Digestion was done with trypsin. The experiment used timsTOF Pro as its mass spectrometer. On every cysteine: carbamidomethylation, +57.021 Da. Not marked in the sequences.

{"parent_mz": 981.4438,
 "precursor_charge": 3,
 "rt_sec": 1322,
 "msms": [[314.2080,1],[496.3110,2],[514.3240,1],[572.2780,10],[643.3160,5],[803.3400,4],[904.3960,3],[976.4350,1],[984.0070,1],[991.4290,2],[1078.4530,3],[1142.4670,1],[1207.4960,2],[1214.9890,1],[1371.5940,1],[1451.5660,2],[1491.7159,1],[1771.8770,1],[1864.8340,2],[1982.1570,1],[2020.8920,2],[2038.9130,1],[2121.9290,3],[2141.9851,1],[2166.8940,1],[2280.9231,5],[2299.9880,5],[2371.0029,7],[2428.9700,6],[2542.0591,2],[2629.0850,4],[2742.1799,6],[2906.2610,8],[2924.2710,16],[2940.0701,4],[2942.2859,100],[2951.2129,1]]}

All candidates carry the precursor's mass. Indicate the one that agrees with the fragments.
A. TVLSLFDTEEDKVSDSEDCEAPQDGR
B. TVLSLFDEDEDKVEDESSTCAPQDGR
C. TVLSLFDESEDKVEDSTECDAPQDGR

Option B. The number of matched b and y ions is 13 for A, 23 for B and 13 for C.

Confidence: probable
Assigned peaks: {"b3": 314.2080, "b5-H2O": 496.3110, "b5": 514.3240, "y5": 572.2780, "y6": 643.3160, "y7": 803.3400, "y8": 904.3960, "b17^2+": 976.4350, "y9": 991.4290, "y10": 1078.4530, "y11": 1207.4960, "y21^2+": 1214.9890, "y24^2+": 1371.5940, "y13": 1451.5660, "b13": 1491.7159, "b16": 1864.8340, "b18-H2O": 2020.8920, "b18": 2038.9130, "b19-H2O": 2121.9290, "y19": 2166.8940, "b20": 2299.9880, "b21": 2371.0029, "y21": 2428.9700, "y22": 2542.0591, "y23": 2629.0850, "y24": 2742.1799, "prec": 2942.2859}